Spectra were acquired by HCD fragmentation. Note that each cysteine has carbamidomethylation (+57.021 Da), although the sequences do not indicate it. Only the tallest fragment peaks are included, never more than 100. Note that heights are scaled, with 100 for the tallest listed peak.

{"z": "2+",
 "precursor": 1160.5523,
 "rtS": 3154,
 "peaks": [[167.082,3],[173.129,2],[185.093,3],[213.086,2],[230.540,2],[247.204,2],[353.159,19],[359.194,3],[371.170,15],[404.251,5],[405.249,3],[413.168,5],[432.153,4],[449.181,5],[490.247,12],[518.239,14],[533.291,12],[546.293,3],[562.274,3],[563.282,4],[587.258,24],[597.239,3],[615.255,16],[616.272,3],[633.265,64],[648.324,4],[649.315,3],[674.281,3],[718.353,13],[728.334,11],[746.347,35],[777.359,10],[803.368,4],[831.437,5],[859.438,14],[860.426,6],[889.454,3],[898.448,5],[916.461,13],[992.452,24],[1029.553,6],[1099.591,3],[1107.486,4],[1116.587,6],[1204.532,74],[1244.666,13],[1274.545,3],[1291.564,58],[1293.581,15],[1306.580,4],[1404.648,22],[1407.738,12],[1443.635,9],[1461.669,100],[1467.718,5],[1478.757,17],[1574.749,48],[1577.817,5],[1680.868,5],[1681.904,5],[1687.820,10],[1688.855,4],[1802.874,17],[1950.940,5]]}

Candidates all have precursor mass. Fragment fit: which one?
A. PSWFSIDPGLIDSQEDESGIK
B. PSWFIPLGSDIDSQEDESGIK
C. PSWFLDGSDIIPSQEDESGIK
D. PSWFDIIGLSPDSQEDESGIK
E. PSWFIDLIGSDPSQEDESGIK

D; PSWFDIIGLSPDSQEDESGIK. Matched b and y ions stand at 11 for A, 10 for B, 12 for C, 22 for D and 17 for E.

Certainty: confident
Peak assignments: 1461.669 -> y14, 1204.532 -> y11, 633.265 -> b5, 1291.564 -> y12, 1574.749 -> y15, 746.347 -> b6, 992.452 -> y9, 1404.648 -> y13, 353.159 -> b3-H2O, 1802.874 -> y17, 615.255 -> b5-H2O, 371.170 -> b3, 518.239 -> b4, 859.438 -> b7, 718.353 -> a6, 916.461 -> b8, 490.247 -> a4, 533.291 -> y5, 728.334 -> b6-H2O, 1687.820 -> y16, 777.359 -> y7, 1443.635 -> y14-H2O, 1029.553 -> b9, 1116.587 -> b10, 898.448 -> b8-H2O, 831.437 -> a7, 404.251 -> y4, 449.181 -> internal WFD, 648.324 -> y6, 1107.486 -> y10, 1274.545 -> y12-NH3, 185.093 -> b2, 167.082 -> b2-H2O, 213.086 -> internal PD